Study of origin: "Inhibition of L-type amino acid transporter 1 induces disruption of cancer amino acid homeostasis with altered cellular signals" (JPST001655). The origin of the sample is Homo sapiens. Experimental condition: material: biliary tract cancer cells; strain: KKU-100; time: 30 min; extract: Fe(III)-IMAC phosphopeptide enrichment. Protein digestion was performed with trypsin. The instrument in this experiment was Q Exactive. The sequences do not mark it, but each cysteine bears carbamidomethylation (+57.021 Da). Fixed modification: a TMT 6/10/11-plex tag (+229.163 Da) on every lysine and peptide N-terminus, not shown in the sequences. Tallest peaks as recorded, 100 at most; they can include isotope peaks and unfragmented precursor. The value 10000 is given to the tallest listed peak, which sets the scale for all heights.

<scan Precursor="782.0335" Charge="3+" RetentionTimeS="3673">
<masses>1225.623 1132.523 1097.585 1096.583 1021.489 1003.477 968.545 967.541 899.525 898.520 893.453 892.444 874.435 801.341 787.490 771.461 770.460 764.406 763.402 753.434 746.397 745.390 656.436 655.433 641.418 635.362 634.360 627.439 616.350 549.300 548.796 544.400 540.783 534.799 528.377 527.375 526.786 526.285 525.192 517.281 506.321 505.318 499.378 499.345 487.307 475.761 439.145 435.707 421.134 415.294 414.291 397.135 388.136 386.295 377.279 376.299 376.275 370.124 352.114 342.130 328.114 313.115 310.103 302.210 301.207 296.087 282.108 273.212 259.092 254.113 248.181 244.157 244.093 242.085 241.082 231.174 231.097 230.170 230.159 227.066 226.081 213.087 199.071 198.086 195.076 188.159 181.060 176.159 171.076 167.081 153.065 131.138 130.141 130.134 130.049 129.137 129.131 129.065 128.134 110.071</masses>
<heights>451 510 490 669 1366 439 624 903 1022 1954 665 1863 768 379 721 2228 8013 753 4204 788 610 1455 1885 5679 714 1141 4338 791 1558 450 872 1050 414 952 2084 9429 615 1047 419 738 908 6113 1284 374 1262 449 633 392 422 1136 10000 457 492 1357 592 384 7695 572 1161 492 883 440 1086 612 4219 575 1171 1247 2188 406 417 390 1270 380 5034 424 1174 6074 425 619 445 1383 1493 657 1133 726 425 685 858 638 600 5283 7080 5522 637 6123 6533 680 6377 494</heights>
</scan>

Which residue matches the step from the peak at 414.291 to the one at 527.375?
The step is 113.084; leucine or isoleucine (L/I) has residue mass 113.084 and matches it.

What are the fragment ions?
376.275 y1+, 505.318 y2+, 634.360 y3+, 763.402 y4+, 892.444 y5+, 1021.489 y6+, 301.207 b1+, 414.291 b2+, 527.375 b3+, 655.433 b4+, 770.460 b5+, 898.520 b6+, 487.307 y2-H2O+, 244.157 y2-H2O++, 616.350 y3-H2O+, 745.390 y4-H2O+, 874.435 y5-H2O+, 1003.477 y6-H2O+, 1132.523 y7-H2O+, 753.434 b5-NH3+, 967.541 b7-H3PO4+, 1096.583 b8-H3PO4+, 1225.623 b9-H3PO4+, 273.212 a1+, 386.295 a2+, 499.378 a3+, 627.439 a4+, 231.097 internal-EE-CO, 241.082 internal-EE-H2O, 244.093 internal-QD, 259.092 internal-EE, 370.124 internal-EEE-H2O, 388.136 internal-EEE, 230.170 tag ion, 128.134 tag reporter, 129.131 tag reporter, 129.137 tag reporter, 130.134 tag reporter, 130.141 tag reporter, 131.138 tag reporter, 231.174 tag ion isotope, 242.085 internal-EE-H2O isotope, 302.210 b1+ isotope, 377.279 y1+ isotope, 415.294 b2+ isotope, 506.321 y2+ isotope, 528.377 b3+ isotope, 635.362 y3+ isotope, 656.436 b4+ isotope, 746.397 y4-H2O+ isotope, 764.406 y4+ isotope, 771.461 b5+ isotope, 893.453 y5+ isotope, 899.525 b6+ isotope, 968.545 b7-H3PO4+ isotope, 1097.585 b8-H3PO4+ isotope

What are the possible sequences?
- ALIQDQS[Phospho]EEEEEEEK: near certain, 99%

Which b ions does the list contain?
b1, b2, b3, b4, b5 and b6.

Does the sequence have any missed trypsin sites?
None were missed.

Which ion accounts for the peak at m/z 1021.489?
m/z 1021.489 is y6+: the last 6 residues (EEEEEK), charge 1+.